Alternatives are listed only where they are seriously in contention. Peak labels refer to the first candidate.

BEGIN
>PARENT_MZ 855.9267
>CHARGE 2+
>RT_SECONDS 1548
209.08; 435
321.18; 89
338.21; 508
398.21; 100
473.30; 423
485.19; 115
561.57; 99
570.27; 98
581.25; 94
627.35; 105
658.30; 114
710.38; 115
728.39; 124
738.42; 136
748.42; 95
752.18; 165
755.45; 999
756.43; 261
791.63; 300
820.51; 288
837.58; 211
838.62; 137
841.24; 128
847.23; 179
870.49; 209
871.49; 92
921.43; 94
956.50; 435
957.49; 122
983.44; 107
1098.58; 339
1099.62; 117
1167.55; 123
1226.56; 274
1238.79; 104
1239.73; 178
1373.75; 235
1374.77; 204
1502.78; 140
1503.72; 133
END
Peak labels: 473.30 is y5; 658.30 is y7; 755.45 is y8; 870.49 is y9; 983.44 is y10; 1098.58 is y11; 1226.56 is y12; 1373.75 is y13; 1502.78 is y14; 752.18 is y14^2; 820.51 is y15^2; 209.08 is b2; 338.21 is b3; 485.19 is b4; 728.39 is b6; 956.50 is b8; 1167.55 is b10; 738.42 is y8-NH3; 710.38 is b6-H2O; 847.23 is precursor-H2O^2; 756.43 is y8+i; 871.49 is y9+i; 957.49 is b8+i; 1099.62 is y11+i; 1374.77 is y13+i; 1503.72 is y14+i
Leading candidate: AHEFKDIDPNAPTGAK
Match confidence: 0.99
Other contenders: none
Modified residues: none
Calculated monoisotopic mass: 1709.8373 Da
Matched intensity: 78%
Bond coverage: 11 of 15
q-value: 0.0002

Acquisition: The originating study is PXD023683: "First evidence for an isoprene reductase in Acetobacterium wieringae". Conditions of this sample: organism: enrichment culture (Acetobacterium wieringae and Comamonas sp.); material: cells; medium: H2/bicarbonate minimal medium; treatment: no isoprene; time: 10 days. Protease: trypsin. The instrument in this experiment was Orbitrap Fusion Lumos; ions were fragmented by HCD. Fragment tolerance: 0.5 m/z.